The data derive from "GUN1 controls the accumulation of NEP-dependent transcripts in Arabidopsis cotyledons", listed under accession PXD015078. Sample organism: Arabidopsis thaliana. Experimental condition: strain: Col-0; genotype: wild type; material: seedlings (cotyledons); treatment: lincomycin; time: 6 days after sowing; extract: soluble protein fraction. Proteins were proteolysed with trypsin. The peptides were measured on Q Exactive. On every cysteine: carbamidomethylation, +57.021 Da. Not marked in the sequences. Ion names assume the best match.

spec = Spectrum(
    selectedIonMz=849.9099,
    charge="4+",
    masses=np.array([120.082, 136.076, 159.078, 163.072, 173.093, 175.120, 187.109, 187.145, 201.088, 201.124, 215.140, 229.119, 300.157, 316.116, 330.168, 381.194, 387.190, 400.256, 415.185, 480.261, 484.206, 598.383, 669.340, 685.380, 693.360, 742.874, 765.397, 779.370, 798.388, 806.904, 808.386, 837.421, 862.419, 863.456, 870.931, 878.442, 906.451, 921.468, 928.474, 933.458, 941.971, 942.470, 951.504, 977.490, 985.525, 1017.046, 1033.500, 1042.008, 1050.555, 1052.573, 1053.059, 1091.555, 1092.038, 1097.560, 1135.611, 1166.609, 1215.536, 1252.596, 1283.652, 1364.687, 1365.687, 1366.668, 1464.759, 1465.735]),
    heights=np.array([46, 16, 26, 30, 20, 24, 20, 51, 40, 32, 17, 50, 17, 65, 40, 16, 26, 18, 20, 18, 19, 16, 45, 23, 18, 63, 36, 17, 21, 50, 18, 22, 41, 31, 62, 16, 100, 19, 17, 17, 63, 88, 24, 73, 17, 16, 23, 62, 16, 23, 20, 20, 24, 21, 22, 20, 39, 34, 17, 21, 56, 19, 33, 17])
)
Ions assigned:
- y1, 175.120
- y5, 598.383
- y9, 1166.609
- y11(2+), 669.340
- y12(2+), 742.874
- y13(2+), 806.904
- y14(2+), 870.931
- y15(2+), 906.451
- y16(2+), 941.971
- y17(2+), 977.490
- y18(2+), 1042.008
- y19(2+), 1091.555
- b12, 1215.536
- y8-H2O, 985.525
- y13-NH3(2+), 798.388
- y14-NH3(2+), 862.419
- y16-NH3(2+), 933.458
- y18-NH3(2+), 1033.500
- int TA, 173.093
- int AE, 201.088
- int VT, 201.124
- int EV, 229.119
- int AEV, 300.157
- F immonium, 120.082
- Y immonium, 136.076
- y16(2+) 13C, 942.470
Proposed sequence: GFGFVTM[+15.9949]STAAEVEAAAQQFNGYEFEGRPLR
Probability: 0.90
Other contenders: nothing close
Modifications: oxidation on M7
Chemical formula: C151H222N40O48S
Precursor mass error: +6.6 ppm
Intensity explained: 53%
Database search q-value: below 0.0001
Neutral mass: 3395.610 Da